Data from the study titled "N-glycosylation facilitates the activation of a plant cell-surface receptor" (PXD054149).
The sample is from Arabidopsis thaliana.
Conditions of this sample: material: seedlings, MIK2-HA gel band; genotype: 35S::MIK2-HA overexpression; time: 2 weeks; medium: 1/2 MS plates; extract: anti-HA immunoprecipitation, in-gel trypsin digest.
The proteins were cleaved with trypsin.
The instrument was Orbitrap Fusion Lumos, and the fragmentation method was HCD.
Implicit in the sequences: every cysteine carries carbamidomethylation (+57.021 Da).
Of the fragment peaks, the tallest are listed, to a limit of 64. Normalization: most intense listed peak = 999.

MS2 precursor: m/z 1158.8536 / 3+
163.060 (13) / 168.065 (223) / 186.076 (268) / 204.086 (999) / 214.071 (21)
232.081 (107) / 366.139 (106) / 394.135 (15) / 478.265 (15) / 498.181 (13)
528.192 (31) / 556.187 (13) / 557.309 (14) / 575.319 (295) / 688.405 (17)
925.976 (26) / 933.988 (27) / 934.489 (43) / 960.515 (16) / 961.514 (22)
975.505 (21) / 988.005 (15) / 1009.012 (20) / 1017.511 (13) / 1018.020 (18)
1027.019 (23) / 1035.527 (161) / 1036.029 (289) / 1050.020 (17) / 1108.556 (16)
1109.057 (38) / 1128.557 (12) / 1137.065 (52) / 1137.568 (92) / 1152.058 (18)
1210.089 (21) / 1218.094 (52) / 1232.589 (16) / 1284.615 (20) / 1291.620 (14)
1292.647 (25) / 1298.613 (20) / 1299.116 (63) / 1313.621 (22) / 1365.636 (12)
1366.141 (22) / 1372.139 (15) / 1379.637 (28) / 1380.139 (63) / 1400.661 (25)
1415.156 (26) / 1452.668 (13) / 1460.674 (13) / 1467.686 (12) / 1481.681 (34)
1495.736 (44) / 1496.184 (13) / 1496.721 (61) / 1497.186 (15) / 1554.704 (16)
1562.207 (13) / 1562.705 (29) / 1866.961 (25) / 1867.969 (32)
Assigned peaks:
478.265: y4
575.319: y5
688.405: y6
960.515: y9
1292.647: b12
557.309: y5-H2O
168.065: HexNAc-2H2O
186.076: HexNAc-H2O
204.086: HexNAc
366.139: HexHexNAc
528.192: Hex2HexNAc
933.988: Y0 2+
1035.527: Y1 2+
1108.556: Y1+Fuc 2+
1137.065: Y2 2+
1210.089: Y2+Fuc 2+
1218.094: Y3 2+
1299.116: Y4 2+
1380.139: Y5 2+
1866.961: Y0
934.489: Y0 2+ 13C
961.514: y9 13C
1036.029: Y1 2+ 13C
1109.057: Y1+Fuc 2+ 13C
1137.568: Y2 2+ 13C
1867.969: Y0 13C
Potential peptides:
- LDLSHNN[+1606.5867]LSGQIPPSFK at M+1 (0.90)
Formula: C145H233N27O70; Bonds covered: 4 of 16; Residues the ladder does not order: L1-L8, S9-Q11, P14-K17